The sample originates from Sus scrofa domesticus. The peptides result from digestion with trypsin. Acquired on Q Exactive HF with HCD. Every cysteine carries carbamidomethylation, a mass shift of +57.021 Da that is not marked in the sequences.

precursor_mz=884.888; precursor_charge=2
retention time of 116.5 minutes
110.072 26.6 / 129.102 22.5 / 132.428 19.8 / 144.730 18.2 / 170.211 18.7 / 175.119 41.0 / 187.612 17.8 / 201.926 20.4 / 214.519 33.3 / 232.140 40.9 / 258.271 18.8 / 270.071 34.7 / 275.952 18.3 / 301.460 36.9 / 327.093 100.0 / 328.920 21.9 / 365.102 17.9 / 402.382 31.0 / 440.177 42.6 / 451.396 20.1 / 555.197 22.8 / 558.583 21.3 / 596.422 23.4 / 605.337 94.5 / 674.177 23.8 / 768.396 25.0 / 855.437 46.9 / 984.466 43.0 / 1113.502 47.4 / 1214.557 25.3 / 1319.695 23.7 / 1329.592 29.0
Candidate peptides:
- DN(-17.03)GGLDTEESYPYLGR (0.70)
Measured neutral mass: 1767.761 Da
Peak identities:
y1	175.119
y2	232.140
y5	605.337
y6	768.396
y7	855.437
y8	984.466
y9	1113.502
y10	1214.557
y11	1329.592
b3	270.071
b4	327.093
b5	440.177
b6	555.197